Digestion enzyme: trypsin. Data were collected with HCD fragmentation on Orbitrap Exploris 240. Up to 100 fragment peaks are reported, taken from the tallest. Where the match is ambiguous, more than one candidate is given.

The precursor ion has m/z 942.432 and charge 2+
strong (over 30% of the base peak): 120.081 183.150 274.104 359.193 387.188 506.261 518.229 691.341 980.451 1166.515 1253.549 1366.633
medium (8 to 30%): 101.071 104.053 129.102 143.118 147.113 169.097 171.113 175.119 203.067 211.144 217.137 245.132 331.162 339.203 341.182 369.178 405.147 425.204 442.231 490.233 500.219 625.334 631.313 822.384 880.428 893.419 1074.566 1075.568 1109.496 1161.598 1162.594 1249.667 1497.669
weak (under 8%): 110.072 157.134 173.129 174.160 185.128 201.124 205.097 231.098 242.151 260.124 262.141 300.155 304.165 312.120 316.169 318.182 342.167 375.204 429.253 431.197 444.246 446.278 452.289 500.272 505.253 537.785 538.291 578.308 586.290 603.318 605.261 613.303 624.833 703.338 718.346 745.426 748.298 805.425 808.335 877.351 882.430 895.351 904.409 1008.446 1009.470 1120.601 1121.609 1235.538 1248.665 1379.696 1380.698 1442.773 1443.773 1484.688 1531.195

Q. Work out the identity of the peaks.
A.
- y1 +K, 147.113
- y2 +D, 262.141
- y3 +P, 359.193
- y4 +F, 506.261
- y6 +GQ, 691.341
- y7 +M, 822.384
- y8 +A, 893.419
- y9 +S, 980.451
- y10 +E, 1109.496
- y11 +G, 1166.515
- y12 +S, 1253.549
- y13 +L, 1366.633
- y14 +M, 1497.669
- b2 +SD, 203.067
- b3 +A, 274.104
- b4 +L, 387.188
- b5 +M, 518.229
- b6 +L, 631.313
- b7 +S, 718.346
- b9 +GE, 904.409
- y1-H2O, 129.102
- y3-H2O, 341.182
- y3-NH3, 342.167
- y12-H2O, 1235.538
- b4-H2O, 369.178
- b5-H2O, 500.219
- b6-H2O, 613.303
- a5, 490.233
- a6, 603.318
- int(AL-CO), 157.134
- int(LS-CO), 173.129
- int(AL), 185.128
- int(LS), 201.124
- int(LM-CO), 217.137
- int(LM), 245.132
- int(DAL), 300.155
- int(ALM), 316.169
- int(ALML), 429.253
- int(DALM), 431.197
- immonium Q, 101.071
- immonium M, 104.053
- immonium F, 120.081

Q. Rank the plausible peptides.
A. SDALMLSGESAMGQFPDK
Confidence in the match: high

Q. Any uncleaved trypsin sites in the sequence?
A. The peptide contains none.

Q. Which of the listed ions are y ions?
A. y1, y2, y3, y4, y6, y7, y8, y9, y10, y11, y12, y13 and y14.

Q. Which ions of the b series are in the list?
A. b2, b3, b4, b5, b6, b7 and b9.